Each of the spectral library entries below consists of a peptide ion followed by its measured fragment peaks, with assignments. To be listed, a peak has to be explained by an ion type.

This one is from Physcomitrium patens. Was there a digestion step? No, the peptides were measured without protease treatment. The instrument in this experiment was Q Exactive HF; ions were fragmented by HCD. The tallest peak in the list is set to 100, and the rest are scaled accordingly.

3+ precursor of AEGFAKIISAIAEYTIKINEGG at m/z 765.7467
[173.092, 14%] a2
[201.087, 31%] b2
[242.186, 7%] internal KI
[244.093, 23%] y3-H2O
[262.103, 10%] y3
[265.119, 11%] internal YT
[376.149, 13%] y4
[456.318, 9%] internal TIKI
[476.216, 7%] b5
[485.272, 10%] internal KINE
[485.771, 20%] b10-H2O^2
[489.231, 7%] y5
[494.776, 14%] b10^2
[551.320, 20%] b11^2
[586.839, 11%] b12^2
[600.301, 9%] y6-NH3
[604.311, 7%] b6
[617.326, 46%] y6
[651.359, 9%] b13^2
[717.395, 22%] b7
[730.410, 39%] y7
[783.414, 6%] b15^2
[814.430, 7%] y8-NH3
[830.477, 22%] b8
[831.459, 71%] y8
[917.510, 15%] b9
[960.547, 11%] b18^2
[970.536, 14%] b10-H2O
[976.509, 7%] y9-H2O
[977.499, 8%] y9-NH3
[988.547, 100%] b10
[994.521, 45%] y9
[1017.566, 12%] b19^2
[1082.085, 7%] b20^2
[1083.612, 7%] b11-H2O
[1101.630, 53%] b11
[1105.552, 13%] y10-H2O
[1123.564, 26%] y10
[1172.663, 23%] b12
[1177.581, 8%] y11-NH3
[1194.600, 23%] y11
[1301.711, 27%] b13
P(correct): 99%